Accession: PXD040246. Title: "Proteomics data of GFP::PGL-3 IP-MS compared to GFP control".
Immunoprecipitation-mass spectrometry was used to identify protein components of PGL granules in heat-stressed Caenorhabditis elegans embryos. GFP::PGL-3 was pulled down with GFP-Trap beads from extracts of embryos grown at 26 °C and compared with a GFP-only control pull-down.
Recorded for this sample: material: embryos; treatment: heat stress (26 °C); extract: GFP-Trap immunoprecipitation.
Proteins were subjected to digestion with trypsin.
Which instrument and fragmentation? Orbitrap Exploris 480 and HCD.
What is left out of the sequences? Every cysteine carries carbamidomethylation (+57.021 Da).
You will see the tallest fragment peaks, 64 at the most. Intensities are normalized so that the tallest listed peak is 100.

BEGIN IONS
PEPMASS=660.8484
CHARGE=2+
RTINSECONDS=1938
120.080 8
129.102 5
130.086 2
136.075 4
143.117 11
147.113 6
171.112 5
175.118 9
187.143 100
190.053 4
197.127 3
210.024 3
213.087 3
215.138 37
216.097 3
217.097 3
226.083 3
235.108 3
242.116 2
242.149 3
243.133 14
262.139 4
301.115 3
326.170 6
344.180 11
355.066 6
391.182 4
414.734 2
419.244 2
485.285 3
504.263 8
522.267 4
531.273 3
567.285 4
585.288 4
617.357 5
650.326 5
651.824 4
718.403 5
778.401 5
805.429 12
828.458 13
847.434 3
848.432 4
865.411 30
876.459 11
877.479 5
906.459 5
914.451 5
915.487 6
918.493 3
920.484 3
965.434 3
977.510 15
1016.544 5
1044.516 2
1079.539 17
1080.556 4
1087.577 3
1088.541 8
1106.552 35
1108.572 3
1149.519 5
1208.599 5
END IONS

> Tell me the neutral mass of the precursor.
Taking the proton mass 1.00728 off the m/z and then multiplying by 2 gives 1319.682 Da.

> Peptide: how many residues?
It contains 12 residues.

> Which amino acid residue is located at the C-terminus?
K (lysine).

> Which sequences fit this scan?
1. TIETASTIIEDK - high

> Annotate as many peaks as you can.
y1 at 147.113 | y2 at 262.139 | y3 at 391.182 | y4 at 504.263 | y5 at 617.357 | y6 at 718.403 | y7 at 805.429 | y8 at 876.459 | y9 at 977.510 | y10 at 1106.552 | b2 at 215.138 | b3 at 344.180 | y1-H2O at 129.102 | y1-NH3 at 130.086 | y10-H2O at 1088.541 | b2-H2O at 197.127 | b3-H2O at 326.170 | b6-H2O at 585.288 | a2 at 187.143 | int. IE at 243.133